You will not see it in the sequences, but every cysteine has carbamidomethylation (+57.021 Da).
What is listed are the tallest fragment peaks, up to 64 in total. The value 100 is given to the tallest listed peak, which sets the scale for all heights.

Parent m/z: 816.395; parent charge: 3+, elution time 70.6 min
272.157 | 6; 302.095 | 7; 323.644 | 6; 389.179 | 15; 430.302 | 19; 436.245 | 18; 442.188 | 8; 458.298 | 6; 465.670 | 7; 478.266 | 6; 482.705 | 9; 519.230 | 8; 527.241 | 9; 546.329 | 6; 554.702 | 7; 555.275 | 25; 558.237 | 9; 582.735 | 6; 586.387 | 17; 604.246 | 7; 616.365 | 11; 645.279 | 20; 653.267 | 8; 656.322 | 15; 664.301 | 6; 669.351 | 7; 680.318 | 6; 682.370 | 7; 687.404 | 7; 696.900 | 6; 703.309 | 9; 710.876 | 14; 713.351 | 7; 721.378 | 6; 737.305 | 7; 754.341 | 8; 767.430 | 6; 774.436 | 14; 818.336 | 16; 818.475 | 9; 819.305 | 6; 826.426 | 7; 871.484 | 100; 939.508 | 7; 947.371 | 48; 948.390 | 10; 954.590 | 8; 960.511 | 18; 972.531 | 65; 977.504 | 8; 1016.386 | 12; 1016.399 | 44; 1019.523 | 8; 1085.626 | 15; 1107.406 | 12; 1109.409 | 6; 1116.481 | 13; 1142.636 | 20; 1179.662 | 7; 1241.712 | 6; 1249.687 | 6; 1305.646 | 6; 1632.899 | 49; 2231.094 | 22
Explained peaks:
* 430.302 = y_4
* 616.365 = y_6
* 687.404 = y_7
* 774.436 = y_8
* 871.484 = y_9
* 436.245 = y_9 2+
* 972.531 = y_10
* 1085.626 = y_11
* 1142.636 = y_12
* 1241.712 = y_13
* 389.179 = b_3
* 703.309 = b_6
* 818.336 = b_7
* 947.371 = b_8
* 1107.406 = b_9
* 478.266 = y_10-NH3 2+
* 555.275 = int(PSADAI)
Top candidate: M[Oxidation]IQEQGDECVVGITPSADAIIGK (0.99)
Modifications: oxidation on M1; Molecular formula: C102H171N27O38S2; Theoretical neutral mass: 2446.1720 Da; Explained intensity: 46%; Bond coverage: 14 of 22; Observed mass: 2446.163 Da; Order not fixed by the main ion series: M1-Q3, E4-G6, D18-A19, I20-K23

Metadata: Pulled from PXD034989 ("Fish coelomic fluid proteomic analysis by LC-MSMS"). Proteolysis: trypsin. Spectra were acquired on timsTOF Pro.